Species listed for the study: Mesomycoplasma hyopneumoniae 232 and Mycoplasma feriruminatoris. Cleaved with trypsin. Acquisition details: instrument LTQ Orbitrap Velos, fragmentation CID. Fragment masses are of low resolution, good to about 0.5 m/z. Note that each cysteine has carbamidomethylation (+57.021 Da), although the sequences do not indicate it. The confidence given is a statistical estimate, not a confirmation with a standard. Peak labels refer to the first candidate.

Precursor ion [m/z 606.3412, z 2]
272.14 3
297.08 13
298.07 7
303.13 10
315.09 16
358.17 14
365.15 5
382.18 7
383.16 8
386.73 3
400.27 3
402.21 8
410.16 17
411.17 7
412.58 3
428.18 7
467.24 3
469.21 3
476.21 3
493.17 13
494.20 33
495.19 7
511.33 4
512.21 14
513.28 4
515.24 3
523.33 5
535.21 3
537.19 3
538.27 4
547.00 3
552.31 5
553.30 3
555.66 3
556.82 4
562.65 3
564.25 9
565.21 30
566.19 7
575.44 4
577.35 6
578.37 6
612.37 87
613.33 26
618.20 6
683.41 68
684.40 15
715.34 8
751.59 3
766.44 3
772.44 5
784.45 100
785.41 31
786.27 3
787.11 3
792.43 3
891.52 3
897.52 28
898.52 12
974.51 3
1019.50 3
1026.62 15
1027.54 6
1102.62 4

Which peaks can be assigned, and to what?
{"y(3) +GAR": 303.13, "y(4) +V": 402.21, "y(5) +I": 515.24, "y(6) +P": 612.37, "y(7) +A": 683.41, "y(8) +T": 784.45, "y(9) +I": 897.52, "y(10) +E": 1026.62, "b(3) +QGE": 315.09, "b(4) +I": 428.18, "y(8)-H2O": 766.44, "b(3)-H2O": 297.08, "b(4)-H2O": 410.16, "b(5)-H2O": 511.33, "b(5)-NH3": 512.21, "b(8)-H2O": 792.43, "b(9)-H2O": 891.52, "b(11)-H2O": 1019.50, "a(4)": 400.27, "b(5)-NH3 iso1": 513.28, "y(6) iso1": 613.33, "y(7) iso1": 684.40, "y(8) iso1": 785.41, "y(9) iso1": 898.52, "y(10) iso1": 1027.54}

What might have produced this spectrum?
1. QGEITAPIVGAR (confidence 0.99)

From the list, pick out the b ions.
b3 and b4.

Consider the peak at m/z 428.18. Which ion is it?
Assignment for m/z 428.18: b(4), i.e. the first 4 residues (QGEI), charge 1+.